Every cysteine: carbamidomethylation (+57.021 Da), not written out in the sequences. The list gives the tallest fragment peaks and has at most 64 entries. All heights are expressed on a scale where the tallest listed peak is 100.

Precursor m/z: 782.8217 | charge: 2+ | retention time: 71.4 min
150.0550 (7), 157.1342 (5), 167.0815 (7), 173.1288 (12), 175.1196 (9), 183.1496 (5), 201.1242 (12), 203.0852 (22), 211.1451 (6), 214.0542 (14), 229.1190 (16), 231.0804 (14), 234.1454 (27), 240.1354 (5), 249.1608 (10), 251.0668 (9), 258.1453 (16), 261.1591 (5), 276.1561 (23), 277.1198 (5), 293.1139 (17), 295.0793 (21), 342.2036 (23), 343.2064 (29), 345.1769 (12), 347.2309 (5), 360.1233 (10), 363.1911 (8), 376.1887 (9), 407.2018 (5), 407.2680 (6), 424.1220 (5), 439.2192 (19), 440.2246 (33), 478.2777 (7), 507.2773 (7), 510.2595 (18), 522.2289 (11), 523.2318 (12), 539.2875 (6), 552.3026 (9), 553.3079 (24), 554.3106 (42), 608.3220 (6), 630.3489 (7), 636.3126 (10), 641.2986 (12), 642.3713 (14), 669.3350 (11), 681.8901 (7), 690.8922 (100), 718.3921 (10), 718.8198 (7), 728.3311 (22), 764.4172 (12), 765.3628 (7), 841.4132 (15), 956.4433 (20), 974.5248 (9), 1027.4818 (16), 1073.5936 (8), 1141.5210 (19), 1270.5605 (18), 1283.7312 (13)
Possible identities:
* M[+15.9949]M[+15.9949]ENADLSMFESK, confident, 99%
Modified residues: oxidation on M1 and oxidation on M2
Theoretical neutral mass: 1563.6255 Da
Mass error: +2.1 ppm
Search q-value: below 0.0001
Protein's organism: Bombyx mori
Measured neutral mass: 1563.629 Da
Stretches of unproven order: S12-K13
Assignments:
150.0550 7 ?
157.1342 5 ?
167.0815 7 ?
173.1288 12 ?
175.1196 9 ?
183.1496 5 ?
201.1242 12 ?
203.0852 22 ?
211.1451 6 ?
214.0542 14 ?
229.1190 16 ?
231.0804 14 b2-CH4SO
234.1454 27 y2
240.1354 5 ?
249.1608 10 ?
251.0668 9 ?
258.1453 16 ?
261.1591 5 ?
276.1561 23 ?
277.1198 5 ?
293.1139 17 ?
295.0793 21 b2
342.2036 23 ?
343.2064 29 ?
345.1769 12 y3-H2O
347.2309 5 ?
360.1233 10 b3-CH4SO
363.1911 8 y3
376.1887 9 ?
407.2018 5 ?
407.2680 6 ?
424.1220 5 b3
439.2192 19 ?
440.2246 33 ?
478.2777 7 ?
507.2773 7 ?
510.2595 18 y4
522.2289 11 ?
523.2318 12 ?
539.2875 6 ?
552.3026 9 ?
553.3079 24 ?
554.3106 42 ?
608.3220 6 ?
630.3489 7 ?
636.3126 10 ?
641.2986 12 y5
642.3713 14 ?
669.3350 11 ?
681.8901 7 ?
690.8922 100 ?
718.3921 10 ?
718.8198 7 ?
728.3311 22 y6
764.4172 12 ?
765.3628 7 ?
841.4132 15 y7
956.4433 20 y8
974.5248 9 ?
1027.4818 16 y9
1073.5936 8 ?
1141.5210 19 y10
1270.5605 18 y11
1283.7312 13 ?
Apparently also in the isolation window: ALPPIVSEKPADSLK/2 at m/z 782.95, with 347.2309 y3 | 630.3489 y6 | 974.5248 y9 | 1073.5936 y10 | 1283.7312 y12

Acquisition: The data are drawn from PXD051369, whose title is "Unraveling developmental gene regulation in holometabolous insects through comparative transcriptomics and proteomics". The biological source of the sample is Bombyx mori. Conditions of this sample: material: whole animal; time: pupa, day 3 post-pupation; stage: pupa. Proteins were subjected to digestion with trypsin. How were the spectra acquired? On Orbitrap Exploris 480, using HCD.